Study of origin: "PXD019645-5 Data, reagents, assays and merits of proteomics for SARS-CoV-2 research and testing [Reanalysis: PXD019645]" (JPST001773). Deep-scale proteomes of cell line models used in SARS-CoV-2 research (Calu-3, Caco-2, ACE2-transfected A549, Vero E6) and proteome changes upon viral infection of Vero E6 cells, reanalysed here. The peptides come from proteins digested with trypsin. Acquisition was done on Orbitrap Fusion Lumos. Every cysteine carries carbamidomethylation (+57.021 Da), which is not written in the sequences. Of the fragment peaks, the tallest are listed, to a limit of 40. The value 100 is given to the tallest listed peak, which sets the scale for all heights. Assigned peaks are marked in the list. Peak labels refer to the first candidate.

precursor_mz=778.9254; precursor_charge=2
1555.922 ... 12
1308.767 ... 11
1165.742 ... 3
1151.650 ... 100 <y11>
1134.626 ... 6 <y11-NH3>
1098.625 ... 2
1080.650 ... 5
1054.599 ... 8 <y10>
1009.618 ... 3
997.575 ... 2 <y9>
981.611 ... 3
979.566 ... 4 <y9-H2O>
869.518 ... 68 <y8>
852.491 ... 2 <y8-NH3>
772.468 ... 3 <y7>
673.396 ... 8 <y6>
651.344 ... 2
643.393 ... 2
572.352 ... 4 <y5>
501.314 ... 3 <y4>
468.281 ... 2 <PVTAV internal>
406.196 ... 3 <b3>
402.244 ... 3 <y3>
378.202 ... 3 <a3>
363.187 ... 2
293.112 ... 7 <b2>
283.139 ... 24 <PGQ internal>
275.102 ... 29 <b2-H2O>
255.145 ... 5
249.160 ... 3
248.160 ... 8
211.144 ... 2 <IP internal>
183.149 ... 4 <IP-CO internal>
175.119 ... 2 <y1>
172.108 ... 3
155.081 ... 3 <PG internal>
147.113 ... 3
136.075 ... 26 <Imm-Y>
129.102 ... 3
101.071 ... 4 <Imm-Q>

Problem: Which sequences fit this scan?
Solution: {"[Acetyl]-SYIPGQPVTAVVQR": "very high, 99%"}

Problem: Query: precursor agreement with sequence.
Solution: Using the theoretical m/z of 778.9252, one obtains an error of +0.3 ppm.

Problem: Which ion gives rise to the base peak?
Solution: The peak at m/z 1151.650 comes from y11, that is, the last 11 residues (PGQPVTAVVQR), charge 1+.